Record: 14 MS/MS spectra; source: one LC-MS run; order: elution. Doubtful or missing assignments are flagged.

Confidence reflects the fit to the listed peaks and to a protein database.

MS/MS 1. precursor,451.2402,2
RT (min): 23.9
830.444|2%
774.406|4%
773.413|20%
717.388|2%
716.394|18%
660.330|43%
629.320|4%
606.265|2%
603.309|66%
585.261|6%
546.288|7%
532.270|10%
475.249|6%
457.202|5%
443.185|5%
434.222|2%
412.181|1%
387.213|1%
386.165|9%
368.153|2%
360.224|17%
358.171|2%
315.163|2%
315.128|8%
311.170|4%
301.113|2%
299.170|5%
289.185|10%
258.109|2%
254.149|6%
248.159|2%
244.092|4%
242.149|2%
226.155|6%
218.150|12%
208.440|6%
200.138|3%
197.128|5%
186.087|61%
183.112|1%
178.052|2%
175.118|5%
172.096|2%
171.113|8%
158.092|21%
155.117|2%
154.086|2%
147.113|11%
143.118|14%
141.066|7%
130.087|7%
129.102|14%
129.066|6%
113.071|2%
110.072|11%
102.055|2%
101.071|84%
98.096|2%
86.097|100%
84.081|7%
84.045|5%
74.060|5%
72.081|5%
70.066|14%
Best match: [+57.0215]-AGLGADAAAK, probability 0.70
What each peak is:
m/z 147.113: y1
m/z 218.150: y2
m/z 289.185: y3
m/z 360.224: y4
m/z 475.249: y5
m/z 546.288: y6
m/z 603.309: y7
m/z 716.394: y8
m/z 773.413: y9
m/z 387.213: y9++
m/z 129.066: b1
m/z 186.087: b2
m/z 299.170: b3
m/z 129.102: y1-H2O
m/z 130.087: y1-NH3
m/z 200.138: y2-H2O
m/z 101.071: a1
m/z 158.092: a2
m/z 143.118: GL-CO internal
m/z 171.113: GL internal
m/z 242.149: LGA internal
m/z 244.092: GAD internal
m/z 258.109: ADA internal
m/z 315.128: GADA internal
m/z 84.081: immonium K-NH3
m/z 86.097: immonium L/I

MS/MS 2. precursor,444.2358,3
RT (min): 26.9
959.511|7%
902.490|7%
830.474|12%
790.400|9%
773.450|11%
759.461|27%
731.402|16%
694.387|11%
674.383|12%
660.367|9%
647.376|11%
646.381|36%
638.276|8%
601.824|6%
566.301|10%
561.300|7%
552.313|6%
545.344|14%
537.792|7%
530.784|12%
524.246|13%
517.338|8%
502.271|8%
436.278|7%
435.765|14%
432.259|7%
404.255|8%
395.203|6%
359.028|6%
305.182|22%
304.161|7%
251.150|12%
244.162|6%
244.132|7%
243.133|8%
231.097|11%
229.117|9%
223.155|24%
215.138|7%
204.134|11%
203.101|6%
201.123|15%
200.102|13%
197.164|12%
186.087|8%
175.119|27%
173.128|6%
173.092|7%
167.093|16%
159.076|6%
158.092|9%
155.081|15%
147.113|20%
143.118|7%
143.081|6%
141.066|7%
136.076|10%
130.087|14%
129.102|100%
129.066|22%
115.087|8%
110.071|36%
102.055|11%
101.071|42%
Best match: AGAATEVE[+57.0215]LKER, probability 0.60 / AGAATE[+57.0215]VELKER, probability 0.10
The site of the modification is ambiguous.
What each peak is for the leading candidate:
m/z 175.119: y1
m/z 304.161: y2
m/z 432.259: y3
m/z 545.344: y4
m/z 731.402: y5
m/z 830.474: y6
m/z 959.511: y7
m/z 530.784: y8++
m/z 566.301: y9++
m/z 601.824: y10++
m/z 129.066: b2
m/z 200.102: b3
m/z 158.092: y1-NH3
m/z 101.071: a2
m/z 102.055: immonium E

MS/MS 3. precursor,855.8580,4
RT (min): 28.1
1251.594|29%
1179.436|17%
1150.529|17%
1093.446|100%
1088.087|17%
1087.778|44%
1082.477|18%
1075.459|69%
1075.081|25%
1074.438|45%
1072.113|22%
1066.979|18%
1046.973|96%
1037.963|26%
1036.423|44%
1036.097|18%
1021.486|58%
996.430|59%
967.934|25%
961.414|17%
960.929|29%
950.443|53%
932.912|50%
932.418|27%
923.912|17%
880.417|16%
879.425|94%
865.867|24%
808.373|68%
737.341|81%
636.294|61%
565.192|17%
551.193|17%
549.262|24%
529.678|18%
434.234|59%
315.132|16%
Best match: AAGDGDDDH[+57.0215]AGM[+15.9949]AAGTASTTGEHTEAAAATSDSTAR, probability 0.10 / [+57.0215]-AAGDGDDDHAGM[+15.9949]AAGTASTTGEHTEAAAATSDSTAR, probability 0.05 / AAGDGD[+57.0215]DDHAGM[+15.9949]AAGTASTTGEHTEAAAATSDSTAR, probability 0.05 / AAGDGDDD[+57.0215]HAGM[+15.9949]AAGTASTTGEHTEAAAATSDSTAR, probability 0.05
The site of the modification is ambiguous.
What each peak is for the leading candidate:
m/z 434.234: y4
m/z 549.262: y5
m/z 636.294: y6
m/z 737.341: y7
m/z 808.373: y8
m/z 879.425: y9
m/z 950.443: y10
m/z 1021.486: y11
m/z 1150.529: y12
m/z 1251.594: y13
m/z 932.418: y19++
m/z 967.934: y20++
m/z 1046.973: y22++
m/z 1082.477: y23++
m/z 1036.097: y32+++
m/z 1074.438: y33+++
m/z 1093.446: y34+++
m/z 315.132: b4
m/z 923.912: y19-NH3++
m/z 1037.963: y22-H2O++
m/z 932.912: y19++ isotope
m/z 1036.423: y32+++ isotope

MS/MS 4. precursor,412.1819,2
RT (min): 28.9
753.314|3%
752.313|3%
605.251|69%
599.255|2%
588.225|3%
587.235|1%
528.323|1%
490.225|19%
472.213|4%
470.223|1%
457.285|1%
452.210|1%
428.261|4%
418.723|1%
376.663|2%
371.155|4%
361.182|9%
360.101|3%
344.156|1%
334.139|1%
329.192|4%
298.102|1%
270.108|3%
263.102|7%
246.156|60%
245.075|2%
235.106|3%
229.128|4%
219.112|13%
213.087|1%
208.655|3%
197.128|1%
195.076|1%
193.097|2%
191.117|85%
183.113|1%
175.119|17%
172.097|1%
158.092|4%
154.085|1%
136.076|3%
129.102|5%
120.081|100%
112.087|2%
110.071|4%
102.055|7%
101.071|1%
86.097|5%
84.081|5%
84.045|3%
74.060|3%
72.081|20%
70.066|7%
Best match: AFDEDAR, probability 0.99
What each peak is:
m/z 175.119: y1
m/z 246.156: y2
m/z 361.182: y3
m/z 490.225: y4
m/z 605.251: y5
m/z 752.313: y6
m/z 376.663: y6++
m/z 219.112: b2
m/z 334.139: b3
m/z 158.092: y1-NH3
m/z 229.128: y2-NH3
m/z 344.156: y3-NH3
m/z 472.213: y4-H2O
m/z 587.235: y5-H2O
m/z 588.225: y5-NH3
m/z 191.117: a2
m/z 235.106: FD-CO internal
m/z 245.075: DE internal
m/z 263.102: FD internal
m/z 360.101: DED internal
m/z 84.045: immonium E-H2O
m/z 102.055: immonium E
m/z 112.087: immonium R-NH3
m/z 120.081: immonium F

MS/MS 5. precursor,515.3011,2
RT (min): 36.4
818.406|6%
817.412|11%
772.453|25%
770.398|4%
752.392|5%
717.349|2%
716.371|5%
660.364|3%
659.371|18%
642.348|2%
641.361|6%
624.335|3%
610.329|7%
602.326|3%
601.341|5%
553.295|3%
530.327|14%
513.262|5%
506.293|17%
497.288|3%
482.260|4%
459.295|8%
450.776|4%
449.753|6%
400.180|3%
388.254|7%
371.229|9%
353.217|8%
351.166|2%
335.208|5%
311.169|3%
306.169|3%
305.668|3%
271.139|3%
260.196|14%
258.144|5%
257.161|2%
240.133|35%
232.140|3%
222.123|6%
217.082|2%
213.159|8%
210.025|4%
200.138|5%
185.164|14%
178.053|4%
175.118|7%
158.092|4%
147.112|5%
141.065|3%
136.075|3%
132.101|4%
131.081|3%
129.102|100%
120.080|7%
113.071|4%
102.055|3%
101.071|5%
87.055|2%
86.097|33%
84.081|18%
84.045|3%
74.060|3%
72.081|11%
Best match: [+57.0215]-TVLEAAVAAK, probability 0.60 / [+57.0215]-TLVEAAVAAK, probability 0.15
These differ by one swap of neighbours.
What each peak is for the leading candidate:
m/z 147.112: y1
m/z 388.254: y4
m/z 459.295: y5
m/z 530.327: y6
m/z 659.371: y7
m/z 772.453: y8
m/z 258.144: b2
m/z 371.229: b3
m/z 642.348: b6
m/z 129.102: y1-H2O
m/z 200.138: y2-H2O
m/z 641.361: y7-H2O
m/z 240.133: b2-H2O
m/z 353.217: b3-H2O
m/z 482.260: b4-H2O
m/z 553.295: b5-H2O
m/z 624.335: b6-H2O
m/z 131.081: a1
m/z 506.293: parent-H2O++
m/z 185.164: VL-CO internal
m/z 213.159: VL internal
m/z 72.081: immonium V
m/z 74.060: immonium T
m/z 84.045: immonium E-H2O
m/z 84.081: immonium K-NH3
m/z 86.097: immonium L/I
m/z 102.055: immonium E

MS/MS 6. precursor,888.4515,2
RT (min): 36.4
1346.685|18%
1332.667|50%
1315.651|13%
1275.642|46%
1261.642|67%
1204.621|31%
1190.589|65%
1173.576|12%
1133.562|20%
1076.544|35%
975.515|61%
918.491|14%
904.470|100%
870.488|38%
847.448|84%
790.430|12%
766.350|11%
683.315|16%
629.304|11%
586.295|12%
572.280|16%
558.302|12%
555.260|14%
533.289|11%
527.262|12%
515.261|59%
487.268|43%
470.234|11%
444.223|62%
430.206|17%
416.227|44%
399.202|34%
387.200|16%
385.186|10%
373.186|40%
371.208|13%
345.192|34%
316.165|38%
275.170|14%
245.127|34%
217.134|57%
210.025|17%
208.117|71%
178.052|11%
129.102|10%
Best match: WGLSAAGSVTKSEIN[+0.9840]PAS, probability 0.30
What each peak is:
m/z 1133.562: y11
m/z 1190.589: y12
m/z 1261.642: y13
m/z 1332.667: y14
m/z 444.223: b4
m/z 515.261: b5
m/z 586.295: b6
m/z 1173.576: y12-NH3
m/z 1315.651: y14-NH3
m/z 629.304: b13-NH3++
m/z 416.227: a4
m/z 487.268: a5
m/z 558.302: a6

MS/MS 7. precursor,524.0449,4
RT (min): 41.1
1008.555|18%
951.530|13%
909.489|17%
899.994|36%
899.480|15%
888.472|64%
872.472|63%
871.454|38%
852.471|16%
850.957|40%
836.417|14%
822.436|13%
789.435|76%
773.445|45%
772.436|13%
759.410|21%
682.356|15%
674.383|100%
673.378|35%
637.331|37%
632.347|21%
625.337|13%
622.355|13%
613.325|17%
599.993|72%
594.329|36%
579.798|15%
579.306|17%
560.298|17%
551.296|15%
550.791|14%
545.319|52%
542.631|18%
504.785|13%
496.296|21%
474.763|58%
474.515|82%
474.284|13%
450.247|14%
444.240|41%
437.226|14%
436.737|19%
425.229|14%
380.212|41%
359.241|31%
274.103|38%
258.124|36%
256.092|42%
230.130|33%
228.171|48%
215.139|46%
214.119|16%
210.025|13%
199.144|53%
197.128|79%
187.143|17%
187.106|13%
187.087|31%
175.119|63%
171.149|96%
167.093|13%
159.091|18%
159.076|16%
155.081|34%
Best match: VVPPGTGIVHQVNIE[+57.0215]HLAR, probability 0.55 / VVPPGTGIVH[+57.0215]QVNIEHLAR, probability 0.10
The site of the modification is ambiguous.
What each peak is for the leading candidate:
m/z 175.119: y1
m/z 359.241: y3
m/z 496.296: y4
m/z 682.356: y5
m/z 909.489: y7
m/z 1008.555: y8
m/z 504.785: y8++
m/z 637.331: y10++
m/z 425.229: y10+++
m/z 850.957: y15++
m/z 899.480: y16++
m/z 599.993: y16+++
m/z 450.247: y16++++
m/z 632.347: y17+++
m/z 199.144: b2
m/z 560.298: y9-NH3++
m/z 951.530: b18-NH3++
m/z 171.149: a2

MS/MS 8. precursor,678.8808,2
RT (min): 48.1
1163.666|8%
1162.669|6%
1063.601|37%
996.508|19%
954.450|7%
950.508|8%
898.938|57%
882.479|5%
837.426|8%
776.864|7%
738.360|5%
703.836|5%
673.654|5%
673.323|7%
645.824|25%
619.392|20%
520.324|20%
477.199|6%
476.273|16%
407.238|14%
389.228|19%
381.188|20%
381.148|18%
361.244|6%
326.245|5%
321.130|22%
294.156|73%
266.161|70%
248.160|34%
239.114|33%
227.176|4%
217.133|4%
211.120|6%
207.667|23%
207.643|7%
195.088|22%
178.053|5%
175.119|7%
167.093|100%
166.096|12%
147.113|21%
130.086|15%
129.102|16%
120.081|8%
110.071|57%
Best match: H[+57.0215]VLIVFDDLTK, probability 0.65 / [+57.0215]-HVLIVFDDLTK, probability 0.25
The site of the modification is ambiguous.
What each peak is for the leading candidate:
m/z 147.113: y1
m/z 248.160: y2
m/z 361.244: y3
m/z 476.273: y4
m/z 738.360: y6
m/z 837.426: y7
m/z 950.508: y8
m/z 1063.601: y9
m/z 1162.669: y10
m/z 294.156: b2
m/z 407.238: b3
m/z 520.324: b4
m/z 619.392: b5
m/z 996.508: b8
m/z 129.102: y1-H2O
m/z 130.086: y1-NH3
m/z 389.228: b3-H2O
m/z 167.093: a1
m/z 266.161: a2
m/z 227.176: LI internal
m/z 326.245: VLI internal
m/z 477.199: VFDD internal
m/z 110.071: immonium H
m/z 120.081: immonium F
m/z 1163.666: y10 isotope

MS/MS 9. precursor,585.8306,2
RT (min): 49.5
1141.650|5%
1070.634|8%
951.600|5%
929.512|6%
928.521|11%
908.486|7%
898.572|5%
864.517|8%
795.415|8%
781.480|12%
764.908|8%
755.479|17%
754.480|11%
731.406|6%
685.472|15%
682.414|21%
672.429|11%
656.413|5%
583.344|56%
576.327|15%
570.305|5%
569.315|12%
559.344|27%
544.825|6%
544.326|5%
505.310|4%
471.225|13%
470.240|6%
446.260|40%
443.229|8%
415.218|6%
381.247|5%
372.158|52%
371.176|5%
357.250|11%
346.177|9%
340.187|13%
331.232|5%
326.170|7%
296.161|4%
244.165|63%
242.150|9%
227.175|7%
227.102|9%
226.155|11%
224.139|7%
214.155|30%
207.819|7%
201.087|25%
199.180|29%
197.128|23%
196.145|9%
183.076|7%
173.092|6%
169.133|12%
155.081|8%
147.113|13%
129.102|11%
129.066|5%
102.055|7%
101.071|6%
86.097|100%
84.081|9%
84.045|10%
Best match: QIM[+15.9949]VVPELPK isolated at M+1, probability 0.90
What each peak is:
m/z 147.113: y1
m/z 244.165: y2
m/z 357.250: y3
m/z 583.344: y5
m/z 682.414: y6
m/z 781.480: y7
m/z 928.521: y8
m/z 242.150: b2
m/z 129.102: y1-H2O
m/z 226.155: y2-H2O
m/z 864.517: y8-CH4SO
m/z 224.139: b2-H2O
m/z 371.176: b3-H2O
m/z 372.158: b3-NH3
m/z 470.240: b4-H2O
m/z 471.225: b4-NH3
m/z 569.315: b5-H2O
m/z 908.486: b8-H2O
m/z 101.071: a1
m/z 214.155: a2
m/z 576.327: parent-H2O++
m/z 169.133: VP-CO internal
m/z 197.128: VP internal
m/z 227.102: PE internal
m/z 326.170: VPE internal
m/z 340.187: PEL internal
m/z 346.177: M[+15.9949]VV internal
m/z 443.229: M[+15.9949]VVP internal
m/z 84.045: immonium E-H2O
m/z 84.081: immonium K-NH3
m/z 86.097: immonium L/I
m/z 102.055: immonium E

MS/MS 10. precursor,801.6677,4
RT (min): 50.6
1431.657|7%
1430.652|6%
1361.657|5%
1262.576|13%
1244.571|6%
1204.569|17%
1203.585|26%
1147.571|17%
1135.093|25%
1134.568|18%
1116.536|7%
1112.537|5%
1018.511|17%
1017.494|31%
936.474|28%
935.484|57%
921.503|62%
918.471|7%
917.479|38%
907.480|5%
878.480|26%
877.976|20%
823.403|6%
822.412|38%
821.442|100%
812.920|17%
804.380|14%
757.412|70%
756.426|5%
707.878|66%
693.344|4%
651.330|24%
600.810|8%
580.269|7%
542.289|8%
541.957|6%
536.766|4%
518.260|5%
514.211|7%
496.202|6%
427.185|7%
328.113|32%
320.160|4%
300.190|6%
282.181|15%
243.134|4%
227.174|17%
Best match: EIIEEHAIPDDVSIQVLTQC[+57.0215]RPELIER isolated at M+1, probability 0.99
What each peak is:
m/z 756.426: y6
m/z 600.810: y9++
m/z 651.330: y10++
m/z 707.878: y11++
m/z 757.412: y12++
m/z 821.442: y13++
m/z 877.976: y14++
m/z 921.503: y15++
m/z 243.134: b2
m/z 935.484: b8
m/z 1147.571: b10
m/z 1262.576: b11
m/z 1361.657: b12
m/z 812.920: y13-NH3++
m/z 804.380: b7-H2O
m/z 917.479: b8-H2O
m/z 1244.571: b11-H2O
m/z 227.174: II internal
m/z 282.181: AIP internal
m/z 300.190: VSI internal
m/z 328.113: PDD internal
m/z 427.185: PDDV internal
m/z 514.211: PDDVS internal
m/z 878.480: y14++ isotope

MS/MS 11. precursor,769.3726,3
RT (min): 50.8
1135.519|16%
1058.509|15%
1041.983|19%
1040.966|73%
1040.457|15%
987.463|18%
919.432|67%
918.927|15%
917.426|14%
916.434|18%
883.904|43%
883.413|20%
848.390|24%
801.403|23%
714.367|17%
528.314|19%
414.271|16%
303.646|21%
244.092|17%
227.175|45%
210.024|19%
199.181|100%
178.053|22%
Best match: LLDQAASVADELAADSADNPAVK + a sodium ion in place of a proton (+21.982 Da) (site open), probability 0.90
What each peak is:
m/z 414.271: y4
m/z 528.314: y5
m/z 714.367: y7
m/z 801.403: y8
m/z 916.434: y9
m/z 987.463: y10
m/z 1058.509: y11
m/z 883.413: y18++
m/z 918.927: y19++
m/z 1040.457: y21++
m/z 227.175: b2
m/z 1135.519: b11
m/z 199.181: a2
m/z 244.092: DQ internal

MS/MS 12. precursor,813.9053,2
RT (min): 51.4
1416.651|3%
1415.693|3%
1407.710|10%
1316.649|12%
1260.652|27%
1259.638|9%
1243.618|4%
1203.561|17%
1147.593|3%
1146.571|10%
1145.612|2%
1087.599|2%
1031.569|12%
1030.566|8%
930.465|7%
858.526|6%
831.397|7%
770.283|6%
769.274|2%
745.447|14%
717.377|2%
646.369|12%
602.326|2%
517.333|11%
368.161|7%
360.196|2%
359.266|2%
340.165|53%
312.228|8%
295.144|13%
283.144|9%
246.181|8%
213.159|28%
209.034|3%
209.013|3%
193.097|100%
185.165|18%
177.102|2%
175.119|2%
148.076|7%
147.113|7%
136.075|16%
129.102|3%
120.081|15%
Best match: [+57.0215]-YFNDGDIVEGTIVK, probability 0.75
What each peak is:
m/z 147.113: y1
m/z 246.181: y2
m/z 359.266: y3
m/z 517.333: y5
m/z 646.369: y6
m/z 745.447: y7
m/z 858.526: y8
m/z 1030.566: y10
m/z 1145.612: y11
m/z 1259.638: y12
m/z 368.161: b2
m/z 769.274: b6
m/z 129.102: y1-H2O
m/z 193.097: a1
m/z 340.165: a2
m/z 185.165: IV-CO internal
m/z 213.159: IV internal
m/z 120.081: immonium F
m/z 136.075: immonium Y

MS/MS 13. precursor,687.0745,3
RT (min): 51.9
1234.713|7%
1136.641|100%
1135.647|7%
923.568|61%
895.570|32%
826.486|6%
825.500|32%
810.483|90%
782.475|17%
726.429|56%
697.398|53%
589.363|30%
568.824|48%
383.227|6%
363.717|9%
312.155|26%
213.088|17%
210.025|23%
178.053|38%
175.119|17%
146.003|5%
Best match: RLLADAGLLPDVVHTSLLR, probability 0.90
What each peak is:
m/z 175.119: y1
m/z 589.363: y5
m/z 726.429: y6
m/z 363.717: y6++
m/z 825.500: y7
m/z 1136.641: y10
m/z 568.824: y10++
m/z 697.398: b7
m/z 810.483: b8
m/z 923.568: b9
m/z 1135.647: b11
m/z 1234.713: b12
m/z 895.570: a9
m/z 213.088: PD internal
m/z 312.155: PDV internal

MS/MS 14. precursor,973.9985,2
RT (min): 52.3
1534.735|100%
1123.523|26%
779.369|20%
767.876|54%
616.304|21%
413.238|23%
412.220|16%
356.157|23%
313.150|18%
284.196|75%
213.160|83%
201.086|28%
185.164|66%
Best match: LVAEPSGAVTTAAYLFHAE, probability 0.90
What each peak is:
m/z 356.157: y3
m/z 616.304: y5
m/z 779.369: y6
m/z 1123.523: y10
m/z 1534.735: y15
m/z 767.876: y15++
m/z 213.160: b2
m/z 284.196: b3
m/z 413.238: b4
m/z 201.086: y2-H2O
m/z 185.164: a2
m/z 313.150: PSGA internal
m/z 412.220: PSGAV internal

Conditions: Species sampled: Amycolatopsis mediterranei S699. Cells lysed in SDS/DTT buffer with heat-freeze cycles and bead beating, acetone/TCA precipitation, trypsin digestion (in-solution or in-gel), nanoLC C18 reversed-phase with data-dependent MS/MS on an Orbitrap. Sample conditions: material: cells. The peptides result from digestion with trypsin. The data come from Q Exactive.